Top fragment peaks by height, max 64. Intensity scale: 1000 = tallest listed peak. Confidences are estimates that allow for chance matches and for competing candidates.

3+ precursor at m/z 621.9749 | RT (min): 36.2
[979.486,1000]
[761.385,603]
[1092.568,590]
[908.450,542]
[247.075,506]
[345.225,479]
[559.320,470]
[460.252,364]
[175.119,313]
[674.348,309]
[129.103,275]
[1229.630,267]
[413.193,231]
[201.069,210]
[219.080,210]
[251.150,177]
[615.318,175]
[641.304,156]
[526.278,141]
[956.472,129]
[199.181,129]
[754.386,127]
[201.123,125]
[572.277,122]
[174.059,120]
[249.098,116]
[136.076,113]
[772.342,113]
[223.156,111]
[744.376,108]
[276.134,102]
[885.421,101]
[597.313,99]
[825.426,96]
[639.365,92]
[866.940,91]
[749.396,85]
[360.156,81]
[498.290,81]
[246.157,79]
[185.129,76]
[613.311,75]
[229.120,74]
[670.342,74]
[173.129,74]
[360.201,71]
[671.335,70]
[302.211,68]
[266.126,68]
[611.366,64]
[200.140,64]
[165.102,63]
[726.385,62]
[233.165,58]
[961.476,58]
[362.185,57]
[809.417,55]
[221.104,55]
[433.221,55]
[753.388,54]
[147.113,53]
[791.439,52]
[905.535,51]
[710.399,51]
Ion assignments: 175.119: y1 +R | 246.157: y2 +A | 345.225: y3 +V | 460.252: y4 +D | 559.320: y5 +V | 674.348: y6 +D | 761.385: y7 +S | 908.450: y8 +F | 979.486: y9 +A | 1092.568: y10 +L | 1229.630: y11 +H | 615.318: y11++ | 809.417: y14++ +IFQ | 866.940: y15++ +D | 247.075: b2 +MD | 360.156: b3 +I | 772.342: b6 +FQH | 885.421: b7 +L | 956.472: b8 +A | 961.476: y9-H2O | 670.342: y12-H2O++ | 744.376: y13-NH3++ | 219.080: a2 | 185.129: internal LA | 201.123: internal DI-CO | 223.156: internal HL-CO | 229.120: internal DI | 251.150: internal HL | 266.126: internal QH | 276.134: internal FQ | 413.193: internal FQH | 526.278: internal IFQH
Best candidate: MDIFQHLAFSDVDVAR - high
Modified residues: none; Chemical formula: C83H126N22O25S; Bonds covered: 14 of 15; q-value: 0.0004; Precursor neutral mass: 1862.903 Da; Residues whose order the peaks leave open: F4-Q5

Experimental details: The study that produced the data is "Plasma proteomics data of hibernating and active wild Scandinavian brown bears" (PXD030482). Sample organism: Ursus arctos arctos. Conditions of this sample: material: blood plasma (EDTA); extract: 50K MWCO filter permeate. The proteins had been digested by trypsin. Fragmentation: HCD; instrument: Q Exactive HF.